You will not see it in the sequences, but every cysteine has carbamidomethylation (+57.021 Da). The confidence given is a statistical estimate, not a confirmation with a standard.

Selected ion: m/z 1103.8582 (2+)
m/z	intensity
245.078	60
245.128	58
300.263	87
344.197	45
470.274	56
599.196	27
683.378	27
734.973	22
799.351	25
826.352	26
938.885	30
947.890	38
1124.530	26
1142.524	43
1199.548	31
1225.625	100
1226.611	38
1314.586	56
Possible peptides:
#1 FPVPELSDQEGDS[Phospho]S[Phospho]S[Phospho]EED 35%
#2 FPVPELS[Phospho]DQEGDS[Phospho]SS[Phospho]EED 15%
#3 FPVPELS[Phospho]DQEGDSS[Phospho]S[Phospho]EED 15%
#4 FPVPELS[Phospho]DQEGDS[Phospho]S[Phospho]SEED 10%
The peaks do not settle the modification site.
Measured neutral mass: 2205.702 Da
Explained peaks under the best match:
245.078	60	y2-H2O
245.128	58	b2
300.263	87	none
344.197	45	b3
470.274	56	none
599.196	27	none
683.378	27	b6
734.973	22	none
799.351	25	none
826.352	26	none
938.885	30	none
947.890	38	none
1124.530	26	b10-H2O
1142.524	43	b10
1199.548	31	b11
1225.625	100	none
1226.611	38	none
1314.586	56	b12

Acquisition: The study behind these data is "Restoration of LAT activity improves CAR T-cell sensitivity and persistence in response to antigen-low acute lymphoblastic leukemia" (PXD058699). Taxonomy: Homo sapiens. Proteolysis was carried out with trypsin. These are HCD spectra acquired on Q Exactive HF-X.